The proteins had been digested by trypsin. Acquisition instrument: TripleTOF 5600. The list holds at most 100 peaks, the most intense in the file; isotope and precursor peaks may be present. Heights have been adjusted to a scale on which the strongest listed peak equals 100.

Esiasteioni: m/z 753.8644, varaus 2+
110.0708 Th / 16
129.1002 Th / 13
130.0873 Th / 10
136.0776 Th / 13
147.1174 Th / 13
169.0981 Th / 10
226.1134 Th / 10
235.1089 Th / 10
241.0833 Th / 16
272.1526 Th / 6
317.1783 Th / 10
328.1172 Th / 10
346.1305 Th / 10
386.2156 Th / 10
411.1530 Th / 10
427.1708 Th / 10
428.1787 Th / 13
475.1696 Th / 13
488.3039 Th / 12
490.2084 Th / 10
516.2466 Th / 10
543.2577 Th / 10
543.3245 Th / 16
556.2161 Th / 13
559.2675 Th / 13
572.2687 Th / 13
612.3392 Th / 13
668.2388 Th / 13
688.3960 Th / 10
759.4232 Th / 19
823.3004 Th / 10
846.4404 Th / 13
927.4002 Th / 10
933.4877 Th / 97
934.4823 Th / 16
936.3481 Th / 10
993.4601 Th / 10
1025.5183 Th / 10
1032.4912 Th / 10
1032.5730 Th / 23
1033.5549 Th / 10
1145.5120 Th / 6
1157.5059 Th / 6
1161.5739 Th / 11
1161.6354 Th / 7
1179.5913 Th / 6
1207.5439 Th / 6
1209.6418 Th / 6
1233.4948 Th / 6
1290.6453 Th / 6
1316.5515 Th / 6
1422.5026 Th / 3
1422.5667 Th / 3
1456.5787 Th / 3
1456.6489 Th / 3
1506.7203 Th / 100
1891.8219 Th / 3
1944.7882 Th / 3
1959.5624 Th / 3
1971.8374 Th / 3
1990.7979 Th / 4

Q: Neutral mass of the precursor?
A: 1505.714 Da, i.e. (m/z − 1.00728) × 2.

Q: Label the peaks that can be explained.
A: 488.3039: y4, 688.3960: y6 +AE, 759.4232: y7 +A, 846.4404: y8 +S, 933.4877: y9 +S, 1032.5730: y10 +V, 1290.6453: y12 +EE, 346.1305: b3 +ESE, 475.1696: b4 +E, 130.0873: y1-NH3, 328.1172: b3-H2O, 556.2161: b5-H2O, 1506.7203: p

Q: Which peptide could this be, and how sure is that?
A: ESEEVSSAAELVEK, probability 0.99

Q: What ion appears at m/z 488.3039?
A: mz=488.3039; ion=y4; description=the last 4 residues (LVEK), charge 1+

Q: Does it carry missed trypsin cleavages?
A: No.

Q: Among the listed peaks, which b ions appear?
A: b3 and b4.

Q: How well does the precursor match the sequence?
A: By calculation the m/z is 753.8621, which means an error of +3.0 ppm.